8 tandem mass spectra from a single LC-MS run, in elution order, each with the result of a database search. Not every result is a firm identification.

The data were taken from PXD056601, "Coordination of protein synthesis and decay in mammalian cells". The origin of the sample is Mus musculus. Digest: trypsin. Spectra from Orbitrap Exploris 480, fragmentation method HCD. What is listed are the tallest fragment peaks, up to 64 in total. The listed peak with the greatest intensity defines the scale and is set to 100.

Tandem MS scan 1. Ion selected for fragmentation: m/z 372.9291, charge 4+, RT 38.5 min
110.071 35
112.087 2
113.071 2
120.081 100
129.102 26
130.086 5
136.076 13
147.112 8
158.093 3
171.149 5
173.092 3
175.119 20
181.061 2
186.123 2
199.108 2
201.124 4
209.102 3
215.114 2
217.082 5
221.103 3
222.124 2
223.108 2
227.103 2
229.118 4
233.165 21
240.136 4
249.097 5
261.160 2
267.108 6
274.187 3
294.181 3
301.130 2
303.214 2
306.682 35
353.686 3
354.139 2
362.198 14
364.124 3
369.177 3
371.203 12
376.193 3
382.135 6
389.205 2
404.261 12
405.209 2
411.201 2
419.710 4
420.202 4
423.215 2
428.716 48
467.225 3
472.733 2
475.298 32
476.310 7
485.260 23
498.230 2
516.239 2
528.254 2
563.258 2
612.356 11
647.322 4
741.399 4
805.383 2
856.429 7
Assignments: 110.07 is imm(H), 120.08 is imm(F), 129.10 is y1-H2O, 130.09 is y1-NH3, 147.11 is y1, 173.09 is a2, 221.10 is b4-NH3++, 294.18 is y2, 354.14 is int(SHE), 405.21 is y3-H2O, 516.24 is y9++, 805.38 is y7
Ranked matches:
1) AEKEPEGTSHEFK 0.90
Modifications: none
Molecular formula: C64H97N17O24
Error: -1.3 ppm
Intensity explained: 34%
Protein's organism: Mus musculus
Probable co-eluting peptide: FIDEHATKR, 3+, precursor 372.86. Ions: 175.12 is y1, 261.16 is b2, 303.21 is y2, 404.26 is y3, 475.30 is y4, 612.36 is y5, 741.40 is y6, 856.43 is y7

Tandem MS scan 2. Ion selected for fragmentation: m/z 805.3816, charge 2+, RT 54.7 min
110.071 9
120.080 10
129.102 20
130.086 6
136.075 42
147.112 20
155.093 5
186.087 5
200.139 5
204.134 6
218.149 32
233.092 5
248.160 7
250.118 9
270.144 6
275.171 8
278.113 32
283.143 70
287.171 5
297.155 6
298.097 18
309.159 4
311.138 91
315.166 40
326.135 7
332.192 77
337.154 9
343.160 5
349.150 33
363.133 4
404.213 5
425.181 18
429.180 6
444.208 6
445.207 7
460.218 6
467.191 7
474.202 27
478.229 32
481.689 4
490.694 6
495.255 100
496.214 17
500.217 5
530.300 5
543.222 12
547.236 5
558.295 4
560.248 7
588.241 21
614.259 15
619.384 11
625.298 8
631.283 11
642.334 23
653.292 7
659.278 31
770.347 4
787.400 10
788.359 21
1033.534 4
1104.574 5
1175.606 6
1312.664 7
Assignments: 110.07 is imm(H), 129.10 is y1-H2O, 130.09 is y1-NH3, 147.11 is y1, 204.13 is y2, 275.17 is y3, 298.10 is b2, 404.21 is y4, 481.69 is b9-H2O++, 490.69 is b9++, 547.24 is b10++, 1033.53 is y10, 1104.57 is y11, 1175.61 is y12, 1312.66 is y13
Ranked matches:
1) HC[Carbamidomethyl]HAAAATC[Carbamidomethyl]ILEAGK 0.90
Modifications: carbamidomethylation on C2 and carbamidomethylation on C9
Molecular formula: C66H108N22O21S2
Error: -0.9 ppm
Intensity explained: 12%
Protein's organism: Mus musculus

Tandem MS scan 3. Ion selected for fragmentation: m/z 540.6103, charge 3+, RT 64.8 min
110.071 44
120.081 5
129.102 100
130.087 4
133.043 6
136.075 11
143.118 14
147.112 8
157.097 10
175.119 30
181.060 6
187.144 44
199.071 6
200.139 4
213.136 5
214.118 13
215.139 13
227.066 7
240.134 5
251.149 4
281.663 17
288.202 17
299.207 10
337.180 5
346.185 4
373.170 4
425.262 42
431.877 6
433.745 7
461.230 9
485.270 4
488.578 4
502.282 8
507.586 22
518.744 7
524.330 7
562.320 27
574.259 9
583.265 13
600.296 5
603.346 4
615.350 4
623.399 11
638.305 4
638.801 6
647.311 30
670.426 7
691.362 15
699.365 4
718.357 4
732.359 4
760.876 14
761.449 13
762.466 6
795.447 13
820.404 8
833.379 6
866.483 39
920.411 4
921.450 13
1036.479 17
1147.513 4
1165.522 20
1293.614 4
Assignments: 120.08 is imm(F), 129.10 is y1-H2O, 130.09 is y1-NH3, 147.11 is y1, 227.07 is b2-H2O, 761.45 is y6
Ranked matches:
1) EDDSGNLKPLEFKK 0.60
Probable co-eluting peptide: TLAGDVHIVR, 2+, precursor 540.81. Ions: 175.12 is y1, 215.14 is b2, 524.33 is y4, 623.40 is y5, 795.45 is y7, 866.48 is y8

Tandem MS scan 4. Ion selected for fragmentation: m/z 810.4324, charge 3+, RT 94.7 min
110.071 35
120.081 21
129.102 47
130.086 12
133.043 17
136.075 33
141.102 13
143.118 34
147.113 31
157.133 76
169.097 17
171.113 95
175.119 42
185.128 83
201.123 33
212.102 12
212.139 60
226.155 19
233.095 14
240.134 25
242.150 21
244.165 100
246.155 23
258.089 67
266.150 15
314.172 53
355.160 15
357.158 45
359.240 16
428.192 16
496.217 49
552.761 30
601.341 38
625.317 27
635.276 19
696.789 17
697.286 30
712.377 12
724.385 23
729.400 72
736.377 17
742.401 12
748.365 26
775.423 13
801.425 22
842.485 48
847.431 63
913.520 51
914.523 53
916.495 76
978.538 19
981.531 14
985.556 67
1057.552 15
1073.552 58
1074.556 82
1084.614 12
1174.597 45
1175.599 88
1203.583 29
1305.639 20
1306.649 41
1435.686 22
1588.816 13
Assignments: 110.07 is imm(H), 129.10 is y1-H2O, 130.09 is y1-NH3, 133.04 is imm(C(cam)), 143.12 is a2, 147.11 is y1, 171.11 is b2, 226.16 is y2-H2O, 240.13 is int(AAP), 242.15 is b3, 244.17 is y2, 357.16 is int(PC[Carbamidomethyl]V), 635.28 is int(PPSSHE), 775.42 is y7, 916.50 is y17++, 985.56 is y9, 1084.61 is y10
Ranked matches:
1) VAAPC[Carbamidomethyl]VPPSSHELVPITTETVPK 0.90
Modifications: carbamidomethylation on C5
Molecular formula: C108H177N27O34S
Error: +3.4 ppm
Intensity explained: 29%
Protein's organism: Mus musculus
Probable co-eluting peptide: ALEMTC[Carbamidomethyl]AIQNQLAR, 2+, precursor 809.91. Ions: 175.12 is y1, 185.13 is b2, 246.16 is y2, 314.17 is b3, 359.24 is y3, 601.34 is y5, 729.40 is y6, 842.49 is y7, 913.52 is y8, 1073.55 is y9, 1174.60 is y10, 1305.64 is y11

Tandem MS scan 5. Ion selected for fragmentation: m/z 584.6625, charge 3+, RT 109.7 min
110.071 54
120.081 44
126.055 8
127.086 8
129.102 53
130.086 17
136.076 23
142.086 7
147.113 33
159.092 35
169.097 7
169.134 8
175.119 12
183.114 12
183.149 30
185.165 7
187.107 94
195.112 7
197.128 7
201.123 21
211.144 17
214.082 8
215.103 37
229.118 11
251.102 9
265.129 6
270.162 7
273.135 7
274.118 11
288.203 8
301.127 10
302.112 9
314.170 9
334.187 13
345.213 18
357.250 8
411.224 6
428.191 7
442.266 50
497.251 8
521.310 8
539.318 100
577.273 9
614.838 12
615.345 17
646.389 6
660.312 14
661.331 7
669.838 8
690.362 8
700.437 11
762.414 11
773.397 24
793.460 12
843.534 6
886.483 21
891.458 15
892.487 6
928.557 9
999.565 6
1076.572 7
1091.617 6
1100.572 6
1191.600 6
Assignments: 110.07 is imm(H), 129.10 is y1-H2O, 130.09 is y1-NH3, 136.08 is imm(Y), 147.11 is y1, 169.13 is int(PV-CO), 183.15 is int(IP-CO), 187.11 is a2, 195.11 is int(PP), 197.13 is int(PV), 211.14 is int(IP), 215.10 is b2, 270.16 is y5++, 273.14 is int(HY-CO), 301.13 is int(HY), 334.19 is int(PVH), 345.21 is y3, 442.27 is y4, 497.25 is int(PVHY), 521.31 is y5-H2O, 539.32 is y5, 577.27 is int(HYYL), 614.84 is y10++, 615.35 is y10++ M+1, 660.31 is int(PVHYY), 773.40 is int(PVHYYL), 928.56 is y8, 1091.62 is y9, 1100.57 is b9
Ranked matches:
1) DVIPVHYYLIPPPTK 0.99
Modifications: none
Molecular formula: C86H130N18O21
Error: -0.1 ppm
Intensity explained: 65%
Protein's organism: Mus musculus

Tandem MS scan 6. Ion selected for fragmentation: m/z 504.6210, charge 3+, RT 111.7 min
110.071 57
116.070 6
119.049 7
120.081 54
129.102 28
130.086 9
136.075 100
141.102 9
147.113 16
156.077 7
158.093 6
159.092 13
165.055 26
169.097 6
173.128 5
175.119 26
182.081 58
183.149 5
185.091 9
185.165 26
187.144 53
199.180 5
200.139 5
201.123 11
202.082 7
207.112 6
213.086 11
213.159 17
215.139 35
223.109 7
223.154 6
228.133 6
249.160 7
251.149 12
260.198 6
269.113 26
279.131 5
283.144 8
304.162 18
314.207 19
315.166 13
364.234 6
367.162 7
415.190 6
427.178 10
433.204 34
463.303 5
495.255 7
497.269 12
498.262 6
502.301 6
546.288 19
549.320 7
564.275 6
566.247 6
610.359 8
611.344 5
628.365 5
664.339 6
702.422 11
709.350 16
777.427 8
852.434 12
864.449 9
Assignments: 158.09 is y1-NH3, 175.12 is y1, 367.16 is b4-H2O, 498.26 is b5, 502.30 is y4, 702.42 is y6
Ranked matches:
1) ESPAIQLASLEVVR 0.90
Modifications: none
Molecular formula: C66H114N18O22
Error: +3.7 ppm
Intensity explained: 6%
Protein's organism: Mus musculus

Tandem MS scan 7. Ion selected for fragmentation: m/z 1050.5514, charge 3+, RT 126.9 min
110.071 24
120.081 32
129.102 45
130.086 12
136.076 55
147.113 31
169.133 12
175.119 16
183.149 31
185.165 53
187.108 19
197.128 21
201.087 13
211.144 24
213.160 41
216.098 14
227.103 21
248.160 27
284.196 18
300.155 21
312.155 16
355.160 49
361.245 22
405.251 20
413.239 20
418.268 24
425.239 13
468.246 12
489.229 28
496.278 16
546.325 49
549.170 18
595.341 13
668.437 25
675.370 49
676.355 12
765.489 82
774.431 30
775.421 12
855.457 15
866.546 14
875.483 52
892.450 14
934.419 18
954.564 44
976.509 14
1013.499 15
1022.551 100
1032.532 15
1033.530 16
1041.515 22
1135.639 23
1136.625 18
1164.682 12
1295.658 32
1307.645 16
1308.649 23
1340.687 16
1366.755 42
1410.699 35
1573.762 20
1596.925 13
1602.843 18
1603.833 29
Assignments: 120.08 is imm(F), 129.10 is y1-H2O, 130.09 is y1-NH3, 136.08 is imm(Y), 147.11 is y1, 183.15 is int(PL-CO), 185.17 is a2, 187.11 is int(VS), 201.09 is int(AE), 211.14 is int(PL), 213.16 is b2, 248.16 is y2, 284.20 is b3, 300.16 is int(VAE), 361.25 is y3, 413.24 is b4, 418.27 is y4, 546.33 is y6, 675.37 is y7, 774.43 is y8, 875.48 is y9, 892.45 is y16++, 954.56 is b9, 1022.55 is y10, 1041.52 is y19-NH3++, 1135.64 is y11, 1295.66 is y12, 1366.76 is b13, 1410.70 is y13, 1573.76 is y14
Ranked matches:
1) LVAEVSLKNPLSDPLYDC[Carbamidomethyl]IFTVEGAGLTK 0.99
Modifications: carbamidomethylation on C18
Molecular formula: C142H229N33O45S
Error: -1.3 ppm
Intensity explained: 60%
Protein's organism: Mus musculus

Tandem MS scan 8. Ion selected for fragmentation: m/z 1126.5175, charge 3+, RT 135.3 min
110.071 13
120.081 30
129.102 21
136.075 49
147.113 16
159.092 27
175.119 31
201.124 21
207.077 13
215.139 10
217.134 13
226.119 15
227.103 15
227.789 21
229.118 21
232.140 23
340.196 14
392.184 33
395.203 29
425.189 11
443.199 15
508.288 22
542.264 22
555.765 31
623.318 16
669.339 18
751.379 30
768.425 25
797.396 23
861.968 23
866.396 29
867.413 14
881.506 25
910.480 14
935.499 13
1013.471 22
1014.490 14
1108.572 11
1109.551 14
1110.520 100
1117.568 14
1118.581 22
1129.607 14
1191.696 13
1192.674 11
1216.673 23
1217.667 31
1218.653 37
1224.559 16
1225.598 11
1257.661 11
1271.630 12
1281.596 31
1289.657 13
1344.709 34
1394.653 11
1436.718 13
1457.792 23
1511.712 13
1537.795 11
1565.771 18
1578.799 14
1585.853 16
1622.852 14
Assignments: 110.07 is imm(H), 120.08 is imm(F), 136.08 is imm(Y), 159.09 is imm(W), 175.12 is y1, 201.12 is a2, 229.12 is b2, 232.14 is y2, 392.18 is b3, 395.20 is y3, 425.19 is y7-NH3++, 508.29 is y4, 555.77 is y9++, 623.32 is y5, 751.38 is y6, 866.40 is y7, 867.41 is b15-H2O++, 1013.47 is y8, 1110.52 is y9, 1117.57 is b10, 1224.56 is y10, 1271.63 is b12-H2O, 1281.60 is y11, 1289.66 is b12, 1436.72 is b13, 1565.77 is b14
Ranked matches:
1) DLYLASVFHATAFEWDTEGNPFDQDIYGR 0.99
Modifications: none
Molecular formula: C155H213N37O49
Error: -0.2 ppm
Intensity explained: 50%
Protein's organism: Mus musculus